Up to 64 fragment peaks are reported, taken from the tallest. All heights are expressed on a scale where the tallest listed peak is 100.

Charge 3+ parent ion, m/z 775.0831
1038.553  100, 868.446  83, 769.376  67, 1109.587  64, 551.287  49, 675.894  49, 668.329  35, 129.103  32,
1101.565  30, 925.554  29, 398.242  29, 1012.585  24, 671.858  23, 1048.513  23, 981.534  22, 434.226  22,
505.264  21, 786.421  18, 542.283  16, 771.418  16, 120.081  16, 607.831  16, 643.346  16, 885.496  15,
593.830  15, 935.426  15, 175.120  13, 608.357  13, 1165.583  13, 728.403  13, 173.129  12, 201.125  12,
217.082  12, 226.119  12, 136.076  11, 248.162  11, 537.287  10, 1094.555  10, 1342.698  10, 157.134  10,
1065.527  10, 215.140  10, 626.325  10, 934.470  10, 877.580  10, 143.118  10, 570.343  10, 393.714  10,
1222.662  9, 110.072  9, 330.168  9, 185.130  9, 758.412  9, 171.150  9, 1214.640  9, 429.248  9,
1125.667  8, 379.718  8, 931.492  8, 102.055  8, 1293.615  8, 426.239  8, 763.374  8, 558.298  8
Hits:
- KPKDM(+15.99)AVVSEIAGIVTYAGETK, firm
Precursor mass error: +5.8 ppm
Matched intensity: 61%
Backbone bonds with an ion: 12 of 21
Observed mass: 2322.227 Da
Order not fixed by the main ion series: K1-V7, S9-E10, G19-E20, T21-K22
Fragment annotation: y2 248.16, y4 434.23, y5 505.26, y6 668.33, y7 769.38, y8 868.45, y9 981.53, y10 1038.55, y11 1109.59, y12 1222.66, b7 786.42, b7++ 393.71, b8 885.50, b10 1101.57, b10++ 551.29, b11 1214.64, b11++ 607.83, b12++ 643.35, b13 1342.70, b13++ 671.86, b14++ 728.40, y1-H2O 129.10, b10-H2O++ 542.28, int IA-CO 157.13, int IA 185.13, int SE 217.08, int SEI 330.17, imm(E) 102.06, imm(Y) 136.08
Probable co-eluting peptide: SIPGAISPLAVEQLR, 2+, precursor 775.95. Ions: y1 175.12, b2 201.13, b5 426.24, y8 925.55, y9 1012.59, y10 1125.67

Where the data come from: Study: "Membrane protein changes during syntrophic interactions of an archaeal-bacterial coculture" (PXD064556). The study's record names Nitratidesulfovibrio vulgaris str. Hildenborough and Methanococcus maripaludis S2. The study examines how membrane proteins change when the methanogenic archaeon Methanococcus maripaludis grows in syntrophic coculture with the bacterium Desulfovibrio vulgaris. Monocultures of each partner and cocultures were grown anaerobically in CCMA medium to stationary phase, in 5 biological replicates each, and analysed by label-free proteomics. Conditions of this sample: material: whole cells; medium: CCMA medium, anaerobic, 37 °C; time: stationary phase. Protease used: trypsin. Fragmentation: HCD; instrument: Orbitrap Exploris 480.